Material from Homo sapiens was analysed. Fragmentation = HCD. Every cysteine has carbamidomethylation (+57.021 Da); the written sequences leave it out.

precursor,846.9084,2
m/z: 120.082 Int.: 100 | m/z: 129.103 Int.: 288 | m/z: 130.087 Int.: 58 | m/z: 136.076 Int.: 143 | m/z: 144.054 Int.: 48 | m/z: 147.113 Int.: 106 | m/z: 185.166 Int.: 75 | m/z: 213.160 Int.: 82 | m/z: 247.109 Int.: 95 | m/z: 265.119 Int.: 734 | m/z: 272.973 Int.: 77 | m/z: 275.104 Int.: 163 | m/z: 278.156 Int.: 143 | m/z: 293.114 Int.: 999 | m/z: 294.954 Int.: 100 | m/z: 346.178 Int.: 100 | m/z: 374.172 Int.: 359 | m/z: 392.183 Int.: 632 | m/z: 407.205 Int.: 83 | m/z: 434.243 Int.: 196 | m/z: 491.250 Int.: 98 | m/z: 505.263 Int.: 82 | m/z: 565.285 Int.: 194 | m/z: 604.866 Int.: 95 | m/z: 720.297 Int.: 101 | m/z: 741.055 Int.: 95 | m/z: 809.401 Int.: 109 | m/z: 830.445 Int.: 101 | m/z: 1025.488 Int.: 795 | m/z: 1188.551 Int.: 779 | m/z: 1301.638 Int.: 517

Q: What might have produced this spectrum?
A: EYVLYSEMLMGVMK
Estimated confidence: 0.99

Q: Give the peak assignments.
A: 129.103 y1-H2O; 130.087 y1-NH3; 136.076 imm(Y); 147.113 y1; 185.166 internal-VL-CO; 213.160 internal-VL; 265.119 a2; 275.104 b2-H2O; 278.156 y2; 293.114 b2; 374.172 b3-H2O; 392.183 b3; 434.243 y4; 505.263 b4; 565.285 y5; 809.401 y7; 1025.488 y9; 1188.551 y10; 1301.638 y11

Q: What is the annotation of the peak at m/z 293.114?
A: Peak at m/z 293.114, assigned b2: the first 2 residues (EY), charge 1+.

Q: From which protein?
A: Sorting nexin-7 (SNX7, Q9UNH6), residues 273 to 286.